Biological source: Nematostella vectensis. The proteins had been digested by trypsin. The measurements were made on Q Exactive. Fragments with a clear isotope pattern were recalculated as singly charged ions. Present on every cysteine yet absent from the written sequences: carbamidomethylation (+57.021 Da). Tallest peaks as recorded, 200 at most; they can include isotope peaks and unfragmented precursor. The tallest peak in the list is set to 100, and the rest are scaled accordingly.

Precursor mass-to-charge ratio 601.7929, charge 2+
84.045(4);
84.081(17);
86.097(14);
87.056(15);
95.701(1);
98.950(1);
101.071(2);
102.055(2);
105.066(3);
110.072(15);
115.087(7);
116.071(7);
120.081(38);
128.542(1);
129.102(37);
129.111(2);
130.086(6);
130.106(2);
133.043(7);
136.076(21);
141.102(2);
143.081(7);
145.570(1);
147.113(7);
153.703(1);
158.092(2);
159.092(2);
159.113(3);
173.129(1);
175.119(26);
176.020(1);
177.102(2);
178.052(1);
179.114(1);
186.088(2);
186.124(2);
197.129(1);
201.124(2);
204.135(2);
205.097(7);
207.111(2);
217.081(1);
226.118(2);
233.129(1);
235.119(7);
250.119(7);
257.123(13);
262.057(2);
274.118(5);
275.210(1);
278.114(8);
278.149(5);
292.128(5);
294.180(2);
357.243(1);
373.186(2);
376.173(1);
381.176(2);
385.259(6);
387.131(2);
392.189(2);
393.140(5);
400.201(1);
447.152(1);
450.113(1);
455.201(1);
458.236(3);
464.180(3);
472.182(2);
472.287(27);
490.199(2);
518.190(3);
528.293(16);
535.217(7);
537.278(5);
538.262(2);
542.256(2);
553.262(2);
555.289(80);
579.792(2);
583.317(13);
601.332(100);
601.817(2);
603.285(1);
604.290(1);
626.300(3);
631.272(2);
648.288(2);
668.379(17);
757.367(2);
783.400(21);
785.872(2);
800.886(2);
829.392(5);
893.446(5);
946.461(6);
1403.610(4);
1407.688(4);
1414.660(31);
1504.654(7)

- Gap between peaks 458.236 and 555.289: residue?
  The gap is 97.053, which matches proline (P), residue mass 97.053.

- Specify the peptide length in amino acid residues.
  11 residues in total.

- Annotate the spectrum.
  175.119 y1 +R | 458.236 y4 +PAD | 555.289 y5 +P | 278.149 y5 2+ | 668.379 y6 +I | 783.400 y7 +D | 946.461 y8 +Y | 143.081 b2 +AA | 257.123 b3 +N | 535.217 b5 +YD | 158.092 y1-NH3 | 537.278 y5-H2O | 538.262 y5-NH3 | 518.190 b5-NH3 | 631.272 b6-NH3 | 115.087 a2 | 381.176 internal-PPAD | 393.140 internal-NYD | 464.180 internal-ANYD | 86.097 L/I immonium | 87.056 N immonium | 136.076 Y immonium

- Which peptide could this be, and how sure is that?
  AANYDIPPADR - 99%

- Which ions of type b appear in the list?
  b2, b3 and b5.

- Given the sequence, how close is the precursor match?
  The error is -1.2 ppm, given a calculated m/z of 601.7937.

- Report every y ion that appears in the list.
  y1, y4, y5, y6, y7 and y8.